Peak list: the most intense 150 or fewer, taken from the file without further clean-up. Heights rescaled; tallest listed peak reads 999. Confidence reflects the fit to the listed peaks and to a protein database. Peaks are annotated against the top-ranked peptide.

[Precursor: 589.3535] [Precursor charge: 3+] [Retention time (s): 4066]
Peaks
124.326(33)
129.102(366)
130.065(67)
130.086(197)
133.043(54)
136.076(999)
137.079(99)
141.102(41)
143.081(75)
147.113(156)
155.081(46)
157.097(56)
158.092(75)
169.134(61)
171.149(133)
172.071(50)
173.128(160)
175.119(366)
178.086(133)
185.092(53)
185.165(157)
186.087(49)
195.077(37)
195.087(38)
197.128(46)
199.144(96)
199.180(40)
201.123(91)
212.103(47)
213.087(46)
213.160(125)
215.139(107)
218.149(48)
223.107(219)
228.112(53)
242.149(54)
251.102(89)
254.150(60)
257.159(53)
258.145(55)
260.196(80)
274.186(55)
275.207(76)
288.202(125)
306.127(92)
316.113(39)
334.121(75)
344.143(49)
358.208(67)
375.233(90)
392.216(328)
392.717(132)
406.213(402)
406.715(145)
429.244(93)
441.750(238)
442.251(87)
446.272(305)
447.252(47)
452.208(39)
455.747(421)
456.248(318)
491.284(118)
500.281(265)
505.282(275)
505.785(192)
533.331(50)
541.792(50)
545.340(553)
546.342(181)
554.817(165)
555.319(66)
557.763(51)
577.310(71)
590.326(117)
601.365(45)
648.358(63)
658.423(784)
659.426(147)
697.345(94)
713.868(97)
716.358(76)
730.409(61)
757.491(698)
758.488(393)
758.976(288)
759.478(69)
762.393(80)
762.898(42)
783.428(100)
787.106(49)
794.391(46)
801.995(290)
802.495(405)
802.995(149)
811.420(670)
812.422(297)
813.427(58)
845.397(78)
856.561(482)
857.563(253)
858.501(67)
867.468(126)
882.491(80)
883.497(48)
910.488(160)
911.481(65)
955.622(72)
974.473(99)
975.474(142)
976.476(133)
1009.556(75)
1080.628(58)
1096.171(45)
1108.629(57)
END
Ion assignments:
- Y immonium, 136.076
- y6, 658.423
- y7, 757.491
- b7, 811.420
- y5, 545.340
- y8, 856.561
- b8 2+, 455.747
- y15 2+ iso1, 802.495
- b7 2+, 406.213
- y7 iso1, 758.488
- y1, 175.119
- b8 2+ iso1, 456.248
- y4, 446.272
- b7 iso1, 812.422
- y15 2+, 801.995
- b9 2+, 505.282
- y8 iso1, 857.563
- a2, 223.107
- b9 2+ iso1, 505.785
- y5 iso1, 546.342
- b10 2+, 554.817
- TV-CO internal, 173.128
- b8, 910.488
- VL-CO internal, 185.165
- y15 2+ iso2, 802.995
- y6 iso1, 659.426
- b7 2+ iso1, 406.715
- VV-CO internal, 171.149
- VL internal, 213.160
- a7, 783.428
- Y immonium iso1, 137.079
- VV internal, 199.144
- y4-NH3, 429.244
- TV internal, 201.123
- y3, 375.233
- b2, 251.102
- a8, 882.491
- y1-NH3, 158.092
- b9, 1009.556
- y9, 955.622
- b5, 577.310
- y3-NH3, 358.208
- b10 2+ iso1, 555.319
- b7 iso2, 813.427
- a10, 1080.628
- b10, 1108.629
- y2, 274.186
- SGL internal, 258.145
- y2-NH3, 257.159
- a8 iso1, 883.497
- b7-NH3, 794.391
Hits:
* YSGLRPHVVVLVATVR - 99%
Molecular formula: C81H136N24O20; Monoisotopic mass: 1765.0363 Da; Share of listed intensity explained: 66%; Bonds covered: 12 of 15; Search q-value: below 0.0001; Precursor neutral mass: 1765.039 Da; Order not shown by the fragments: G3-R5, P6-H7

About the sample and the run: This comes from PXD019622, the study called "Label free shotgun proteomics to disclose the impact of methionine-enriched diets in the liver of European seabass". Source species: Dicentrarchus labrax. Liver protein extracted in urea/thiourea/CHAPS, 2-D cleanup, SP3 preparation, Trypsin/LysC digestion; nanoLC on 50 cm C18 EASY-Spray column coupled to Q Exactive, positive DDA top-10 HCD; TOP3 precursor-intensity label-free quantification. Experimental condition: material: liver; time: 85 days of feeding. Enzyme used for proteolysis: trypsin. Mass spectrometer used: Q Exactive.